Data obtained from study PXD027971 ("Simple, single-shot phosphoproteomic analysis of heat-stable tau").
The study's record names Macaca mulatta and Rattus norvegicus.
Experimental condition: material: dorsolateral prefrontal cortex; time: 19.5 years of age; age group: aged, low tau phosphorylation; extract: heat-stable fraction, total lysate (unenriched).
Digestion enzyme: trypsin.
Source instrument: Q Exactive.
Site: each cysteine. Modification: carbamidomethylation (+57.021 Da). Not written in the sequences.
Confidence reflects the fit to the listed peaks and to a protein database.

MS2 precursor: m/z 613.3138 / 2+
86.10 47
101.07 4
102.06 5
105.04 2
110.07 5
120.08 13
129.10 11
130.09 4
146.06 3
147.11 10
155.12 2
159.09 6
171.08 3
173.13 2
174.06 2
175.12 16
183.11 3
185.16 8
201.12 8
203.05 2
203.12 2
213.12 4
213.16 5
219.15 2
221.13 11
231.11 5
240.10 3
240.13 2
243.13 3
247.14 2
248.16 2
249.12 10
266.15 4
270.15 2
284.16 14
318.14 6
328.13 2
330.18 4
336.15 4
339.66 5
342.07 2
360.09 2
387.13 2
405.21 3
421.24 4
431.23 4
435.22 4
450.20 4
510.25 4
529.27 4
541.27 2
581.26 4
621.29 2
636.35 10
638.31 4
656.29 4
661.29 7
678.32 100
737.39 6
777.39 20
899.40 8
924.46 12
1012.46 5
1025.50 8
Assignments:
- y1 +R, 175.12
- y4 +YQD, 581.26
- y5 +P, 678.32
- y5²⁺, 339.66
- y6 +V, 777.39
- y7 +F, 924.46
- y8 +T, 1025.50
- b2 +LS, 201.12
- y5-NH3, 661.29
- b2-H2O, 183.11
- b3-H2O, 284.16
- b4-H2O, 431.23
- a2, 173.13
- internal FV-CO, 219.15
- internal TF-CO, 221.13
- internal TF-H2O, 231.11
- internal FV, 247.14
- internal TF, 249.12
- internal STF-H2O, 318.14
- internal STF, 336.15
- internal STFV, 435.22
- imm(L/I), 86.10
- imm(Q), 101.07
- imm(F), 120.08
ID: LSTFVPYQDR
Match confidence: 0.99
Modifications: none
Precursor mass error: -0.7 ppm
Matched intensity: 66%
Bond coverage: 6 of 9
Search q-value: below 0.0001
Order taken from the database: L1-S2, Y7-D9